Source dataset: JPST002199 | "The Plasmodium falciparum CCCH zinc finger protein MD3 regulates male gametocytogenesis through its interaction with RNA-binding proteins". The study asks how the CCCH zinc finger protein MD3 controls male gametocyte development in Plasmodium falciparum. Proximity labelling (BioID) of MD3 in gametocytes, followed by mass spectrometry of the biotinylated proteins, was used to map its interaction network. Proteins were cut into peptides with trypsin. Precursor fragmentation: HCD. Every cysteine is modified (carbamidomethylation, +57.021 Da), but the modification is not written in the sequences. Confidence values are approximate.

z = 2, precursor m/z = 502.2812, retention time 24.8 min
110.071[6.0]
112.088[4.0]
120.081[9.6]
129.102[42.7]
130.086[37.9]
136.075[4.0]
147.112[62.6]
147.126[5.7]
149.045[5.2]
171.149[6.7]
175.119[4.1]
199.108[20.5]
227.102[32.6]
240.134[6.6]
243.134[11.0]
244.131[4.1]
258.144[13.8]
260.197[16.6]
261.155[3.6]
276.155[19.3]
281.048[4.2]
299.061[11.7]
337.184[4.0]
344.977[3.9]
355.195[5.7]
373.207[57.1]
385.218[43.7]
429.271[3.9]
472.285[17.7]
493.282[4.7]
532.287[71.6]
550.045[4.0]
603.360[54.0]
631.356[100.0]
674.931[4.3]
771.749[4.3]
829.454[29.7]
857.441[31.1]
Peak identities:
  147.112 y1
  276.155 y2
  373.207 y3
  385.218 b3
  532.287 b4
  631.356 b5
  857.441 b7
  129.102 y1-H2O
  130.086 y1-NH3
  258.144 y2-H2O
  355.195 y3-H2O
  603.360 a5
  829.454 a7
  199.108 internal PE-CO
  227.102 internal PE
  112.088 imm R-NH3
  120.081 imm F
Best hit: RLDFVPEK
Assignment confidence: 0.99
Other possibilities: none
PTMs: none | Molecular formula: C46H74N12O13 | Theoretical neutral mass: 1002.5498 Da | Error: -2.0 ppm | Backbone bonds with an ion: 5 of 7 | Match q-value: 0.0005 | Observed mass: 1002.548 Da